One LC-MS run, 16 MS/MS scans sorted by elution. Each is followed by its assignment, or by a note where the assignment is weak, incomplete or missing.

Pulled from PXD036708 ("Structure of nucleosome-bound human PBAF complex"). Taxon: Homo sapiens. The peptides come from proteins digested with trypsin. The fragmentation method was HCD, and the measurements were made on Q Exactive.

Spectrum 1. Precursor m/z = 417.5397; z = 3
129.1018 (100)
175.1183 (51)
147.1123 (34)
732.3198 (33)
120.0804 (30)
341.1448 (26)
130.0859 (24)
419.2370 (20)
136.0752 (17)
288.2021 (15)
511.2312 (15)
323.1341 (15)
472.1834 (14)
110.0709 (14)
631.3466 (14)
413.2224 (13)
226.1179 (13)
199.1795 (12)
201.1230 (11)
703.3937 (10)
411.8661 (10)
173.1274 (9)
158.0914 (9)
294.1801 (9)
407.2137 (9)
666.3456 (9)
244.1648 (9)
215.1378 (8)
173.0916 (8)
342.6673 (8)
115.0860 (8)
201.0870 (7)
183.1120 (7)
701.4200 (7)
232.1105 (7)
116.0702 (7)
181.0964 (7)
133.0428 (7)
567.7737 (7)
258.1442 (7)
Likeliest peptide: D[Dehydrated]KDMLEDKFK
Estimated confidence: 0.80
Next best: DKD[Dehydrated]MLEDKFK (prob. 0.10)
The doubt is over which residue is modified.
Matched peaks (first sequence): immonium F 120.08; y1-H2O 129.10; y1-NH3 130.09; y1 147.11; b2 226.12; y2 294.18; b3-H2O 323.13; b3 341.14; precursor-NH3 3+ 411.87; b4 472.18; y5 666.35

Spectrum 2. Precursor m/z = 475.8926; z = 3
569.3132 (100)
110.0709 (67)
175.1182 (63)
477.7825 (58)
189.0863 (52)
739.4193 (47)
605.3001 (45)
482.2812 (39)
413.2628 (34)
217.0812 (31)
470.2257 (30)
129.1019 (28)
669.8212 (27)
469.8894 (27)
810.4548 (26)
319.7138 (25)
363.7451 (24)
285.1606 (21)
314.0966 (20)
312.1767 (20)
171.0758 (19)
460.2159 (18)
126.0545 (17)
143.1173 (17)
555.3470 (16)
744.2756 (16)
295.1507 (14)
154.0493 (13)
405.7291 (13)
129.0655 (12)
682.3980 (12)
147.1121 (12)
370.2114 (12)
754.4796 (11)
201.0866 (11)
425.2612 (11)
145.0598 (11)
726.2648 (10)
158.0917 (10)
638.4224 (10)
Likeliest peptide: SED[Dehydrated]SSGAAGLSGLHR
Estimated confidence: 0.60
Next best: SEDS[Dehydrated]SGAAGLSGLHR (prob. 0.15); SEDSS[Dehydrated]GAAGLSGLHR (prob. 0.15)
The doubt is over which residue is modified.
Matched peaks (first sequence): immonium H 110.07; GA internal 129.07; SG internal 145.06; y1-NH3 158.09; y1 175.12; a2 189.09; b2 217.08; y5 2+ 285.16; y2-NH3 295.15; y2 312.18; b3 314.10; y7 2+ 370.21; y8 2+ 405.73; y3 425.26; precursor-H2O 3+ 469.89; precursor-H2O 3+ 13C 470.23; y4 482.28; y5 569.31; y13 2+ 605.30; y14 2+ 669.82; y6 682.40; b9-H2O 726.26; y7 739.42; b9 744.28; y8 810.45

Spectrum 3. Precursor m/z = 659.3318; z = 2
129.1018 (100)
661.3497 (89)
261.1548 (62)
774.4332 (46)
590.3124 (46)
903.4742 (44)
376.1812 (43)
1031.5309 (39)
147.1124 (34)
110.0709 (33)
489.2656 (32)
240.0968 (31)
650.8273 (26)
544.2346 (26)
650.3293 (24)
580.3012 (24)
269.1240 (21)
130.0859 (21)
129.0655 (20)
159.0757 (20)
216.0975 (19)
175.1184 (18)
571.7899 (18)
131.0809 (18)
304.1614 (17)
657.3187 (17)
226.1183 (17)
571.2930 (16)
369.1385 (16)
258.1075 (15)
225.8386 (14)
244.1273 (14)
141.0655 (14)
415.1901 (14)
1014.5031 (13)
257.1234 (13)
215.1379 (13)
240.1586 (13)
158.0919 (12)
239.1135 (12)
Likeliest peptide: ASQQEIATLDNK
Estimated confidence: 0.99
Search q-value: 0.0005
Matched peaks: y1-H2O 129.10; y1-NH3 130.09; a2 131.08; b2-H2O 141.07; y1 147.11; b2 159.08; TL internal 215.14; SQ internal 216.10; QE-H2O internal 240.10; y2-NH3 244.13; QQ internal 257.12; QE internal 258.11; y2 261.15; b3-H2O 269.12; y3 376.18; b4 415.19; y4 489.27; b5 544.23; y10-H2O 2+ 571.29; y10-NH3 2+ 571.79; y10 2+ 580.30; y5 590.31; precursor-H2O 2+ 650.33; precursor-H2O 2+ 13C 650.83; b6 657.32; y6 661.35; y7 774.43; y8 903.47; y9-NH3 1014.50; y9 1031.53

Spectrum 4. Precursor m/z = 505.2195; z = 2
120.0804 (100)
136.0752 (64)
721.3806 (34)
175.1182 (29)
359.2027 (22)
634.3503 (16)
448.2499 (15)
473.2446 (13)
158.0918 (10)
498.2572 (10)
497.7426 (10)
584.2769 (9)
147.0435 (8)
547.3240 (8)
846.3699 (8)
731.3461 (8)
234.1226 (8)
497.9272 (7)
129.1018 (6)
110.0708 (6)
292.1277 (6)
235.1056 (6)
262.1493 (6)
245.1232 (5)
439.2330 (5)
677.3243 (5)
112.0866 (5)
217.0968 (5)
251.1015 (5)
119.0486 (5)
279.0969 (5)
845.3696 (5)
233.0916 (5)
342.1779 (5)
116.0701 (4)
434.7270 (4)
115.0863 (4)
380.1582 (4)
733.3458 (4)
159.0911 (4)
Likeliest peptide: YDFQ[Ammonia-loss]NPSR
Estimated confidence: 0.70
Next best: another sequence or form (prob. 0.30)
Matched peaks: immonium R-NH3 112.09; immonium F 120.08; immonium Y 136.08; y1-NH3 158.09; y1 175.12; y2-NH3 245.12; a2 251.10; y2 262.15; b2 279.10; y3-NH3 342.18; y3 359.20; y4 473.24; y5 584.28; y6 731.35; y7 846.37

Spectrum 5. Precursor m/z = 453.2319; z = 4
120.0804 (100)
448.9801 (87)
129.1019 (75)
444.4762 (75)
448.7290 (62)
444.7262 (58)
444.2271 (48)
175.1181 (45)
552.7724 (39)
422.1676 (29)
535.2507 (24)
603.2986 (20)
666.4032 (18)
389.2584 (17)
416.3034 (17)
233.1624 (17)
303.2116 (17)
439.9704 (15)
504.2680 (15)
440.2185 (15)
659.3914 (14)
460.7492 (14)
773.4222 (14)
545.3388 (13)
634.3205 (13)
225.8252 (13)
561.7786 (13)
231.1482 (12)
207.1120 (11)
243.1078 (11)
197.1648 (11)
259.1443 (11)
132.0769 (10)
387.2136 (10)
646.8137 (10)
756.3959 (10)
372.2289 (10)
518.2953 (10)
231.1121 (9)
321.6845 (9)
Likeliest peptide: KFLESTD[Dehydrated]SFNNELKR
Estimated confidence: 0.45
Next best: KFLEST[Dehydrated]DSFNNELKR (prob. 0.35); another sequence or form (prob. 0.20)
The doubt is over which residue is modified.
Matched peaks (first sequence): immonium F 120.08; y1 175.12; b2-NH3 259.14; y2 303.21; y5-NH3 2+ 321.68; b3-NH3 372.23; y6 2+ 387.21; b3 389.26; y3 416.30; precursor-H2O 4+ 448.73; precursor-NH3 4+ 448.98; y7 2+ 460.75; y8 2+ 504.27; b4 518.30; y4 545.34; y9 2+ 552.77; y10 2+ 603.30; y11 2+ 646.81; y5 659.39; y6-NH3 756.40; y6 773.42

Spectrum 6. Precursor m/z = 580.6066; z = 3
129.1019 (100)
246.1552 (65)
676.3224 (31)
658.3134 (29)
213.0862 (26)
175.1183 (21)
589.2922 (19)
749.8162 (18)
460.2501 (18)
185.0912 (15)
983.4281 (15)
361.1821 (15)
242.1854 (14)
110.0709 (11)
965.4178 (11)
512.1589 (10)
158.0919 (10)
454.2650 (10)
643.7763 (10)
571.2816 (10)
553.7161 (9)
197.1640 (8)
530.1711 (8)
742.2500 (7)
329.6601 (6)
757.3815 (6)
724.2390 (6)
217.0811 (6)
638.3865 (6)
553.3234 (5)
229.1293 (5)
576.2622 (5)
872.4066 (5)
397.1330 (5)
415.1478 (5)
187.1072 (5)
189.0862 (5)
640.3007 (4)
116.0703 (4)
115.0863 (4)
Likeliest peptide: KIPDPDSDDVS[Dehydrated]EVDAR
Estimated confidence: 0.85
Next best: another sequence or form (prob. 0.15)
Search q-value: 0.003
Matched peaks: y1-NH3 158.09; y1 175.12; PD-CO internal 185.09; PD internal 213.09; y2-NH3 229.13; b2 242.19; y2 246.16; y6 2+ 329.66; y3 361.18; DPDS internal 415.15; b4 454.27; y4 460.25; PDSDD internal 530.17; y5-H2O 571.28; b11 2+ 576.26; y5 589.29; y6-H2O 640.30; y12 2+ 643.78; y6 658.31; y14 2+ 749.82; y7 757.38; y8 872.41; b9-H2O 965.42; b9 983.43

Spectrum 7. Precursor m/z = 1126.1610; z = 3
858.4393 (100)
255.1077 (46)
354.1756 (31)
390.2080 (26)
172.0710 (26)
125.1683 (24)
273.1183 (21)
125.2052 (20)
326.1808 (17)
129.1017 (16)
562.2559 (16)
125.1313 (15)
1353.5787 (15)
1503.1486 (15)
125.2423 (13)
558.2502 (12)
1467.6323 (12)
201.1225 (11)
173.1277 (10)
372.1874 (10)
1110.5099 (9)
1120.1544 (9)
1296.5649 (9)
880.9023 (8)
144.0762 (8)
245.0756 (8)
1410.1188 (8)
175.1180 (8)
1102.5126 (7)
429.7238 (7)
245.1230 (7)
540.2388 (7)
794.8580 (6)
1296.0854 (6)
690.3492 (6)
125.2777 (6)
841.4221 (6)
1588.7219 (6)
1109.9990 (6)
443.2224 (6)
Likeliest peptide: [Carbamidomethyl]-GGTVADLDEQDEETVTAGGKEDEDPAKGDQSR
Estimated confidence: 0.75
Next best: another sequence or form (prob. 0.25)
Matched peaks: a2 144.08; b2 172.07; TV-CO internal 173.13; y1 175.12; TV internal 201.12; DE internal 245.08; a3 245.12; b3-H2O 255.11; b3 273.12; b4-H2O 354.18; b4 372.19; y3 390.21; y8 2+ 429.72; b5 443.22; b6-H2O 540.24; b6 558.25; y5 562.26; y6 690.35; y15 2+ 794.86; y8 858.44; y17 2+ 880.90; y10 1102.51; y21 2+ 1110.00; y21 2+ 13C 1110.51; precursor-H2O 3+ 1120.15; y25 2+ 1353.58; y26 2+ 1410.12; y27 2+ 1467.63; y28 2+ 1503.15; y15 1588.72

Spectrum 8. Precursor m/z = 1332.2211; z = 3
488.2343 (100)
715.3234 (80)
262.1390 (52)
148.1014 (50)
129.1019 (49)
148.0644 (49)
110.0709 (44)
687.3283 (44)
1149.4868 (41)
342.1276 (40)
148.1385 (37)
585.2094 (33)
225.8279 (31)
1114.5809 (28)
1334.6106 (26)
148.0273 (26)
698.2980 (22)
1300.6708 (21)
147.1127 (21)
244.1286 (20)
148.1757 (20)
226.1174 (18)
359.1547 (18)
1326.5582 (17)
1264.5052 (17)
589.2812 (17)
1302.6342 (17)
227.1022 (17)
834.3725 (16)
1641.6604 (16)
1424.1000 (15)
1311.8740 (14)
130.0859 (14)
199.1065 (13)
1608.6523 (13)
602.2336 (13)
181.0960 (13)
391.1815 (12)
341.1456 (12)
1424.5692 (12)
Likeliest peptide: KDDENIPM[Oxidation]ETEETHLEETTESQQN[Deamidated]GEEGTSTPEDK
Estimated confidence: 0.85
Next best: another sequence or form (prob. 0.15)
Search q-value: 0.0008
Matched peaks: immonium H 110.07; y1-H2O 129.10; y1-NH3 130.09; y1 147.11; TP-H2O internal 181.10; TP internal 199.11; b2-H2O 226.12; b2-NH3 227.10; b2 244.13; y2 262.14; b3-H2O 341.15; b3-NH3 342.13; b3 359.15; y3 391.18; y4 488.23; b5-NH3 585.21; y5 589.28; b5 602.23; a6 687.33; b6-NH3 698.30; b6 715.32; y11 1149.49; y12 1264.51

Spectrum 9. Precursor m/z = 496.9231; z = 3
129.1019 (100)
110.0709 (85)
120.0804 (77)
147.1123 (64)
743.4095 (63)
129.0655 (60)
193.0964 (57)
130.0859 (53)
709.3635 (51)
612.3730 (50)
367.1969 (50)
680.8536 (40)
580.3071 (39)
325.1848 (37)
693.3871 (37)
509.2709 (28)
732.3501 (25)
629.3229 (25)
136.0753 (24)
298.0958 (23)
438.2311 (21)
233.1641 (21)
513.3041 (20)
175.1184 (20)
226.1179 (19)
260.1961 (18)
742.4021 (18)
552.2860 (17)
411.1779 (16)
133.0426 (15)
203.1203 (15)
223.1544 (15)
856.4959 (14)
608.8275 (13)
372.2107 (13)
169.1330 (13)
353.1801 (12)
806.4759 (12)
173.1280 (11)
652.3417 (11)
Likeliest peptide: unknown

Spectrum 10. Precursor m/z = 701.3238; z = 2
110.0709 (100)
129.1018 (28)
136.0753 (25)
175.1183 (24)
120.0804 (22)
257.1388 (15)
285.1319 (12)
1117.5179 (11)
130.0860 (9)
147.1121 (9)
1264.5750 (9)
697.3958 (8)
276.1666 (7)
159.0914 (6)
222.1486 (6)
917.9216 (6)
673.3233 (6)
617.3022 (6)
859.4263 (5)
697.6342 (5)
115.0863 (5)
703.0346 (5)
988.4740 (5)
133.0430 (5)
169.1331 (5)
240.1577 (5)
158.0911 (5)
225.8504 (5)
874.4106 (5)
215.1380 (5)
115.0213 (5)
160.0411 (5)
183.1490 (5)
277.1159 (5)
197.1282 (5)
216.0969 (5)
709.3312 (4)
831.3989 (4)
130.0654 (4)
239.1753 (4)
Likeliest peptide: HFEELETIMD[Dehydrated]R
Estimated confidence: 0.45
Next best: HFEELET[Dehydrated]IMDR (prob. 0.40); another sequence or form (prob. 0.15)
The doubt is over which residue is modified.
Matched peaks (first sequence): immonium H 110.07; immonium F 120.08; y1-NH3 158.09; y1 175.12; TI-H2O internal 197.13; TI internal 215.14; a2 257.14; FE internal 277.12; b2 285.13; y5 617.30; y7 859.43; y8 988.47; y9 1117.52; y10 1264.58

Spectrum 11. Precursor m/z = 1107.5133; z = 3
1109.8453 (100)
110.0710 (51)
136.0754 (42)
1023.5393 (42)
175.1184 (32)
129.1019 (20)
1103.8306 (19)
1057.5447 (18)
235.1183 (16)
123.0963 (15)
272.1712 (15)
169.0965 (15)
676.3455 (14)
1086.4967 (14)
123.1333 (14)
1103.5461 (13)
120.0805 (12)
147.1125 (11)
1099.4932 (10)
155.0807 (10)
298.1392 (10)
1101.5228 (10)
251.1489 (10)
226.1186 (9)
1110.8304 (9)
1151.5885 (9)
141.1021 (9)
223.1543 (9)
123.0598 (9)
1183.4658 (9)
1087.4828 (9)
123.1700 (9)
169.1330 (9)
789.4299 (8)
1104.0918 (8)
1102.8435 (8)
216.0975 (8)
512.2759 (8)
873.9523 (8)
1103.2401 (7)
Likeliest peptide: N[Deamidated]SM[Oxidation]YHVGDYVYVEPAEANLQPHIVC[Carbamidomethyl]IER
Estimated confidence: 0.70
Next best: another sequence or form (prob. 0.30)
Matched peaks: immonium H 110.07; immonium Y 136.08; y1 175.12; EPA internal 298.14; y8 2+ 512.28; y5 676.35; y6 789.43; y15 2+ 873.95; y8 1023.54; precursor-H2O 3+ 1101.52; y9 1151.59; b10 1183.47

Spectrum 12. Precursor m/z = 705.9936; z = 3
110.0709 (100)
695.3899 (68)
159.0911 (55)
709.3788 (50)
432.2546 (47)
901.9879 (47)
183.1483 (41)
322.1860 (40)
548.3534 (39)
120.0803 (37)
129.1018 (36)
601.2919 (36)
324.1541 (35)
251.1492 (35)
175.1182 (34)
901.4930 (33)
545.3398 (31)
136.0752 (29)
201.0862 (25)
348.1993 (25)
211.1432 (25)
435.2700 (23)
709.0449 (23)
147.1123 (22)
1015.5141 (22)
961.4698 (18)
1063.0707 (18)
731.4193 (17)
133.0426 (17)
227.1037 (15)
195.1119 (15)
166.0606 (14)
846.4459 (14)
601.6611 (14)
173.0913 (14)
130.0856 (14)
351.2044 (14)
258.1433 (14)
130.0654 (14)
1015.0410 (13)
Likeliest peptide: EGPIDLGAC[Carbamidomethyl]NQDDWISAVR
Estimated confidence: 0.90
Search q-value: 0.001
Matched peaks: immonium C(cam) 133.04; immonium W 159.09; y1 175.12; y4 432.25; y5 545.34; y6 731.42; y7 846.45; y8 961.47

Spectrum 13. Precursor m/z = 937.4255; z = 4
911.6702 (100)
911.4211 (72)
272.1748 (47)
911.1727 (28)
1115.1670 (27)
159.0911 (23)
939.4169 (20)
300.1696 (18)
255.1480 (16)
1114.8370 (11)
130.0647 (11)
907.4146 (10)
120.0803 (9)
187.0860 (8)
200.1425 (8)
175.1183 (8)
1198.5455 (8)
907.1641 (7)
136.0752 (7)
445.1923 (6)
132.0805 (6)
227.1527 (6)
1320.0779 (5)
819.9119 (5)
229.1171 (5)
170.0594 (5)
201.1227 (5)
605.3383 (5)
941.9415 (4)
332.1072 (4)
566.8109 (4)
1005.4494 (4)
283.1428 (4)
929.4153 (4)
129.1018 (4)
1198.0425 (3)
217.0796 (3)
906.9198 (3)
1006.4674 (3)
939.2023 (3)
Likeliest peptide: unidentified

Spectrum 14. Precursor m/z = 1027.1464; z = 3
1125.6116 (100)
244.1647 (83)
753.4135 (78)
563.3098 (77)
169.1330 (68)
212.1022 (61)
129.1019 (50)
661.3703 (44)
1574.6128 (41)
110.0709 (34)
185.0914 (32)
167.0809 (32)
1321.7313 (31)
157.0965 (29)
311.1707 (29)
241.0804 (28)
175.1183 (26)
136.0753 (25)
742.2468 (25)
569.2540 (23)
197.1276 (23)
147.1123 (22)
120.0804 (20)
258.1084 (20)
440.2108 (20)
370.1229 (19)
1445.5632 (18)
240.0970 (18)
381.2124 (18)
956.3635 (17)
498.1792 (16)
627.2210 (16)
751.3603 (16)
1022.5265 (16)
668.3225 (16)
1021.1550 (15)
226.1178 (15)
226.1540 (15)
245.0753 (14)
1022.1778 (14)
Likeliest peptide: EEEQED[Dehydrated]LTKDMDEPSPVPNVEEVTLPK
Estimated confidence: 0.10
Next best: EEEQEDLTKDMD[Dehydrated]EPSPVPNVEEVTLPK (prob. 0.05); EEEQEDLTKD[Dehydrated]MDEPSPVPNVEEVTLPK (prob. 0.05); EEEQEDLT[Dehydrated]KDMDEPSPVPNVEEVTLPK (prob. 0.05); another sequence or form (prob. 0.75)
The doubt is over which residue is modified.
Matched peaks (first sequence): y1-H2O 129.10; y1 147.11; PS-CO internal 157.10; PS-H2O internal 167.08; PV-CO internal 169.13; PS internal 185.09; PV internal 197.13; PN internal 212.10; y2-H2O 226.15; EQ-H2O internal 240.10; b2-H2O 241.08; y2 244.16; DE internal 245.08; EQ internal 258.11; VPN internal 311.17; b3-H2O 370.12; PSPV internal 381.21; PNVE internal 440.21; b4-H2O 498.18; y10 2+ 563.31; PNVEE internal 569.25; b5-H2O 627.22; y12 2+ 661.37; PNVEEV internal 668.32; b6 742.25; y14 2+ 753.41; y10 1125.61; y12 1321.73; b12 1445.56; b13 1574.61

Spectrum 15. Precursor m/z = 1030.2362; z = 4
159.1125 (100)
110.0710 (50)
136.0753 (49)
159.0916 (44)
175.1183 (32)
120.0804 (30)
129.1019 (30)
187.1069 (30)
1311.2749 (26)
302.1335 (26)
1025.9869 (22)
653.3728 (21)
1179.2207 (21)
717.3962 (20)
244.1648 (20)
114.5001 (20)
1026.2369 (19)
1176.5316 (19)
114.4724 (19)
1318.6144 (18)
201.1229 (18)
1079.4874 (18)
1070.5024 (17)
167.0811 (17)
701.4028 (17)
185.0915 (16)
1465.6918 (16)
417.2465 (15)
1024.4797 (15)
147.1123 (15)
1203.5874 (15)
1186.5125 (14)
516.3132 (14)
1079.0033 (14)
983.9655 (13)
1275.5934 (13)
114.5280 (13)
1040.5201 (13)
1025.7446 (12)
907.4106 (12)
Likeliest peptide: SVDLGEDN[Ammonia-loss]VTEQTNHIIIPSYASWFDYNC[Carbamidomethyl]IHVIER
Estimated confidence: 0.15
Next best: SVDLGEDNVTEQTN[Ammonia-loss]HIIIPSYASWFDYNC[Carbamidomethyl]IHVIER (prob. 0.15); SVDLGEDNVTEQ[Ammonia-loss]TNHIIIPSYASWFDYNC[Carbamidomethyl]IHVIER (prob. 0.05); another sequence or form (prob. 0.65)
The doubt is over which residue is modified.
Matched peaks (first sequence): immonium H 110.07; immonium F 120.08; immonium Y 136.08; immonium W 159.09; a2 159.11; PS-H2O internal 167.08; y1 175.12; PS internal 185.09; b2 187.11; VT internal 201.12; b3 302.13; y3 417.25; y4 516.31; y5 653.37; precursor-NH3 4+ 1025.99; precursor-NH3 4+ 13C 1026.24; y8 1040.52; y17 2+ 1079.00; y9 1203.59; y33 3+ 1311.27; y10 1318.61; y11 1465.69

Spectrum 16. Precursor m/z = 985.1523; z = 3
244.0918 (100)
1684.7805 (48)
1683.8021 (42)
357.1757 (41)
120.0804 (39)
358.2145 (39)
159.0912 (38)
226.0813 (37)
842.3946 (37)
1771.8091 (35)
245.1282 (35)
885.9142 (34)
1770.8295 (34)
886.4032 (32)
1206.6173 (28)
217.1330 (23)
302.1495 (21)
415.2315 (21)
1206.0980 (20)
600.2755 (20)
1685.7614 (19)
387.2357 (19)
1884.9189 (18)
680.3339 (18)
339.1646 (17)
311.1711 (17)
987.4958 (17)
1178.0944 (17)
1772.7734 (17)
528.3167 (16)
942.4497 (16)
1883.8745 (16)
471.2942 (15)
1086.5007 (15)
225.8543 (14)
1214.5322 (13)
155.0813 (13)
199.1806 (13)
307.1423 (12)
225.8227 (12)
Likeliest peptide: ENIWGPFLIISPASTLN[Ammonia-loss]NWHQEFTR
Estimated confidence: 0.20
Next best: ENIWGPFLIISPASTLNN[Ammonia-loss]WHQEFTR (prob. 0.20); another sequence or form (prob. 0.60)
The doubt is over which residue is modified.
Matched peaks (first sequence): immonium F 120.08; GP internal 155.08; immonium W 159.09; PF-CO internal 217.13; b2-H2O 226.08; b2 244.09; PF internal 245.13; GPF internal 302.15; b3-H2O 339.16; b3 357.18; GPFL internal 415.23; PFLI internal 471.29; b5 600.28; y5 680.33; y14 2+ 842.39; y15 2+ 885.91; y16 2+ 942.45; y21 2+ 1206.10; y9 1214.53; y14 1683.80; y15 1770.83; y16 1883.87